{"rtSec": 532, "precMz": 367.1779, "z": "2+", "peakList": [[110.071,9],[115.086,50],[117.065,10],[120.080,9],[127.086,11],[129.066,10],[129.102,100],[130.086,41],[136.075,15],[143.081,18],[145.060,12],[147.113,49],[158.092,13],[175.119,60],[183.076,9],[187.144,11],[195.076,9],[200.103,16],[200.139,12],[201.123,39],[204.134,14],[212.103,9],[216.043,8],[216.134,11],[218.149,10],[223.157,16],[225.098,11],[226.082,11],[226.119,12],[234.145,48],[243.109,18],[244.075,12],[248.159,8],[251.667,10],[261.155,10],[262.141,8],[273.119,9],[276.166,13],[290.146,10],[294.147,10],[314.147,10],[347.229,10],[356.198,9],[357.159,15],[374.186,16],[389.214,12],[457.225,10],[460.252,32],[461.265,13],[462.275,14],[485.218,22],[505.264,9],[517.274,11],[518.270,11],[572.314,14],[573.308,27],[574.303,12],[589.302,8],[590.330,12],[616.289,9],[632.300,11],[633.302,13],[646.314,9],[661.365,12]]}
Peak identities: y1 = 175.119, y2 = 290.146, y3 = 389.214, y4 = 460.252, y6 = 646.314, b2 = 145.060, y1-NH3 = 158.092, y2-NH3 = 273.119, a2 = 117.065
Putative IDs: {"SGEAVDR": "high, 98%"}
Mods: none | Elemental formula: C28H48N10O13 | Bond coverage: 6 of 6 | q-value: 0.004 | Taxon: Homo sapiens | Order taken from the database: none

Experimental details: The sample material stems from Homo sapiens. Experimental condition: strain: HEK293T; material: cells; genotype: overexpression of Flag-tagged Amuc_2172; treatment: bait: Flag-Amuc_2172; extract: anti-Flag immunoprecipitation. Digestion of the proteins employed trypsin. The mass spectrometer used was Orbitrap Fusion Lumos, with HCD as the fragmentation method.